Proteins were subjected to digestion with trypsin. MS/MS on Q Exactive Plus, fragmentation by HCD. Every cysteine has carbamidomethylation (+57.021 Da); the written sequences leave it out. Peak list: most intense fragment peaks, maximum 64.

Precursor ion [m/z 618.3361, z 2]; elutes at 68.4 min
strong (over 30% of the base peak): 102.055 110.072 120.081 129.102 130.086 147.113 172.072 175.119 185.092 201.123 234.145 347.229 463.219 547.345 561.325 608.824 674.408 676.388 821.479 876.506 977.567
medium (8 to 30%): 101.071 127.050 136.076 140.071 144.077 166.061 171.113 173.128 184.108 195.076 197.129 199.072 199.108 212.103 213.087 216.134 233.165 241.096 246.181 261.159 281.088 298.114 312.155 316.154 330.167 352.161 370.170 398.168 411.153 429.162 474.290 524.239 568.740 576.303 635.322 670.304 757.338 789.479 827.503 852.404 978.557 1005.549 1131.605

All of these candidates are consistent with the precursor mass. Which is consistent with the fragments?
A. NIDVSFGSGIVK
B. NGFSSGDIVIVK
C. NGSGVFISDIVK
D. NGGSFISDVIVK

Option C. Tally of matched b and y ions: 3 for A, 4 for B, 8 for C and 4 for D.

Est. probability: 99%
Fragment annotation: y1 at 147.113, y2 at 246.181, y4 at 474.290, y5 at 561.325, y6 at 674.408, y7 at 821.479, y9 at 977.567, b2 at 172.072, y1-H2O at 129.102, y1-NH3 at 130.086, b3-H2O at 241.096, b4-H2O at 298.114, b5-NH3 at 398.168, a2 at 144.077, FISD internal at 463.219, F immonium at 120.081